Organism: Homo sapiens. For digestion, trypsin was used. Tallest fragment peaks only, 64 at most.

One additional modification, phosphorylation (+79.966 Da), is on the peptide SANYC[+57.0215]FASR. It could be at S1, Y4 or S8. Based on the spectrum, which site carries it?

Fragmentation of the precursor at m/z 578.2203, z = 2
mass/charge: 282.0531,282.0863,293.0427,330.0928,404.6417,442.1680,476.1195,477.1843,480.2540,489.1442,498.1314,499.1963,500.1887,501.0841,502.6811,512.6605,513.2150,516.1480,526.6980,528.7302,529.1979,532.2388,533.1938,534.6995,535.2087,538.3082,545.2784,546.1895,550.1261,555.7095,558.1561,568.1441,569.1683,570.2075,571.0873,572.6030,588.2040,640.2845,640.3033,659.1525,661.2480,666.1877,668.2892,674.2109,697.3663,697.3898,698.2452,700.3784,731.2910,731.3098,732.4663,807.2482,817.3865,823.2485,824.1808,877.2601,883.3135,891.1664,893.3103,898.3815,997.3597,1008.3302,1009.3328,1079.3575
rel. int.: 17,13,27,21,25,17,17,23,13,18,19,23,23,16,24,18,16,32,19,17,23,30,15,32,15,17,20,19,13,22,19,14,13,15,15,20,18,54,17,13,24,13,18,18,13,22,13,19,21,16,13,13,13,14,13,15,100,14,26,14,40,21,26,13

Take y8++ at 534.6995, y6 at 883.3135 and y7 at 997.3597: this evidence fits Y4 and not S1. Modification at Y4 explains b4 at 516.1480, y5 at 640.2845 and b6 at 823.2485; modification at S8 does not. The site turns out to be Y4: SANY[+79.9663]C[+57.0215]FASR.

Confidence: confident
Identified fragments:
| m/z | ion |
|---|---|
| 480.2540 | y4 |
| 640.2845 | y5 |
| 883.3135 | y6 |
| 997.3597 | y7 |
| 534.6995 | y8++ |
| 516.1480 | b4 |
| 823.2485 | b6 |
| 498.1314 | b4-H2O |
| 659.1525 | b5-NH3 |
| 877.2601 | b7-NH3 |